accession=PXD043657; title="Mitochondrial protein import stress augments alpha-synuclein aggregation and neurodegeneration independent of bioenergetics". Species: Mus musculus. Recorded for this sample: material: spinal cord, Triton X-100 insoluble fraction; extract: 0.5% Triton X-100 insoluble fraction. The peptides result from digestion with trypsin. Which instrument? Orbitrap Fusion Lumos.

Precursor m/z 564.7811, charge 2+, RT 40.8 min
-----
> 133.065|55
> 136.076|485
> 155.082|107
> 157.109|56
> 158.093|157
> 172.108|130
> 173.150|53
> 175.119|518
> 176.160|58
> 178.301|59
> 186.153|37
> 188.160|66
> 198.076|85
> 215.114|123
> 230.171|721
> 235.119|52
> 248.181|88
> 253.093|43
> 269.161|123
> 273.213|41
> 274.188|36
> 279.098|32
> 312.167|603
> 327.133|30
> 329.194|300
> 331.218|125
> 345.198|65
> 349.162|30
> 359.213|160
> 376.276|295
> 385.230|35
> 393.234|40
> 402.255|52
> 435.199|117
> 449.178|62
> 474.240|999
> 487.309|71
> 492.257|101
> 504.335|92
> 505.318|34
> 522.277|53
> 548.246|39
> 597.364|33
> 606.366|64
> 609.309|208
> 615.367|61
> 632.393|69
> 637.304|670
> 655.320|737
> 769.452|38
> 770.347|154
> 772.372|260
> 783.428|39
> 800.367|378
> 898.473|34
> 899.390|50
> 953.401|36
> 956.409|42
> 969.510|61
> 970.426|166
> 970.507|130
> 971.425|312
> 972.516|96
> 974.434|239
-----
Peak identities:
ion	m/z
Y immonium	136.076
int(PG)	155.082
y1-18	157.109
y1-17	158.093
y1	175.119
y2-17	215.114
tag ion	230.171
int(DY)	279.098
y3-17	312.167
int(YY)	327.133
y3	329.194
a1	331.218
b1	359.213
b2	474.240
y4	492.257
a3	609.309
b3	637.304
y5	655.320
y6	770.347
a4	772.372
b4	800.367
Match: (tmt)-EDYYPGR
Posterior probability: 99%
Molecular formula: C48[13C]4H74N11[15N]O16; Calculated monoisotopic mass: 1127.5450 Da; Mass error: +2.3 ppm; Share of listed intensity explained: 67%; Bond coverage: 5 of 6; Protein match: Prickle-like protein 2 (Prickle2, Q80Y24); Protein positions: 470-476; Organism: Mus musculus; Measured neutral mass: 1127.548 Da